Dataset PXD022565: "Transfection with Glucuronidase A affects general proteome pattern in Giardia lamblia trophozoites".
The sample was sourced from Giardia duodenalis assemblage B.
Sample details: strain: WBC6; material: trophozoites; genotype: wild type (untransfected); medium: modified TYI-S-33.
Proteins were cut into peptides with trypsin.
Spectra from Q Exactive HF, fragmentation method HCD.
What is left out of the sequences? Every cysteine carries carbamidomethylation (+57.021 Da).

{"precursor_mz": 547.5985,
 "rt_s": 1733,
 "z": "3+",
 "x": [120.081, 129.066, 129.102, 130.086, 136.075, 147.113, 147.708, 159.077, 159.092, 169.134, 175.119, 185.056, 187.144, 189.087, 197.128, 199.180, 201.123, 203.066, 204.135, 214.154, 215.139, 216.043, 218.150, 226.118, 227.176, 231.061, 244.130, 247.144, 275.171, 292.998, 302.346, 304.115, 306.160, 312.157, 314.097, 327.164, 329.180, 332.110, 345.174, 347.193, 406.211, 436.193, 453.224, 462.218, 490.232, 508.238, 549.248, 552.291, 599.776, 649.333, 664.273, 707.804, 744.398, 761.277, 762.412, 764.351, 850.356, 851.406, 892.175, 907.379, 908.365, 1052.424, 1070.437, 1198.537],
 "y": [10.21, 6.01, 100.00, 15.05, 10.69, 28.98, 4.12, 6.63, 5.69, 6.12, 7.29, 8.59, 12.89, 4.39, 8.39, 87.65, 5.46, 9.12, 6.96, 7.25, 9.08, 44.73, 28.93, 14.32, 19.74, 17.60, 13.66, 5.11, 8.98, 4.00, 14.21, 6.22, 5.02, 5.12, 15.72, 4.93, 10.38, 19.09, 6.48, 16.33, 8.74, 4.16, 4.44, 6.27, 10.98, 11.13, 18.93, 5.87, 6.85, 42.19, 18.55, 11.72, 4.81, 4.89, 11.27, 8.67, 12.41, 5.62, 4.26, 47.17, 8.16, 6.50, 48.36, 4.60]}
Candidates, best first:
#1 ILTDKYGWDSDEAK [0.99]
Formula: C73H109N17O26
Calculated mass: 1639.7730 Da
Precursor mass error: +0.4 ppm
Intensity explained: 68%
Cleavages seen: 12 of 13
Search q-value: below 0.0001
Protein match: Protein Translation Elongation factor 2 (EF-2) (QR46_1356, A0A132NX19)
Protein positions: 670-683
Neutral mass: 1639.774 Da
Peak assignments:
m/z 129.102: y1-H2O
m/z 130.086: y1-NH3
m/z 136.075: immonium Y
m/z 147.113: y1
m/z 159.092: immonium W
m/z 185.056: DS-H2O internal
m/z 187.144: LT-CO internal
m/z 197.128: LT-H2O internal
m/z 199.180: a2
m/z 201.123: y2-NH3
m/z 203.066: DS internal
m/z 215.139: LT internal
m/z 218.150: y2
m/z 227.176: b2
m/z 244.130: DK internal
m/z 314.097: SDE-H2O internal
m/z 327.164: TDK-H2O internal
m/z 329.180: y3-H2O
m/z 332.110: SDE internal
m/z 345.174: TDK internal
m/z 347.193: y3
m/z 462.218: y4
m/z 508.238: TDKY internal
m/z 549.248: y5
m/z 599.776: y10^2
m/z 664.273: y6
m/z 707.804: y12^2
m/z 764.351: y13^2
m/z 850.356: y7
m/z 907.379: y8
m/z 1052.424: y9-H2O
m/z 1070.437: y9
m/z 1198.537: y10